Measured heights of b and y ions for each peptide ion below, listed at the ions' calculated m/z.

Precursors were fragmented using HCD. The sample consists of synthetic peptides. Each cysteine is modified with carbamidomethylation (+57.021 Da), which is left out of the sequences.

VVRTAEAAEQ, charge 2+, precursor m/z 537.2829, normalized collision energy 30
147.076  0.78 (y1)
276.119  0.12 (y2)
347.156  0.05 (y3)
364.208  0.03 (b7^2+)
399.727  0.04 (b8^2+)
527.330  0.05 (b5)
656.373  0.17 (b6)
727.410  0.35 (b7)
798.447  0.71 (b8)
875.422  0.04 (y8)
927.489  1.00 (b9)

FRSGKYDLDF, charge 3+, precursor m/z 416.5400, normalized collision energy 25
166.086  0.65 (y1)
281.113  0.09 (y2)
288.666  0.01 (b5^2+)
304.177  0.04 (b2)
370.198  0.04 (b6^2+)
427.711  0.37 (b7^2+)
448.230  0.02 (b4)
484.253  0.26 (b8^2+)
541.767  1.00 (b9^2+)
576.325  0.06 (b5)
739.389  0.04 (b6)
854.416  0.08 (b7)

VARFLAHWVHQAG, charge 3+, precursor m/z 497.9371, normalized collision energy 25
147.076  0.13 (y2)
275.135  0.13 (y3)
349.174  0.02 (y6^2+)
398.235  0.44 (b7^2+)
417.704  0.15 (y7^2+)
491.275  0.26 (b8^2+)
511.262  0.11 (y5)
540.809  0.16 (b9^2+)
587.366  0.05 (b5)
609.338  1.00 (b10^2+)
658.404  0.34 (b6)
673.367  0.21 (b11^2+)
697.342  0.21 (y6)
795.462  0.08 (b7)
834.401  0.03 (y7)
1080.610  0.10 (b9)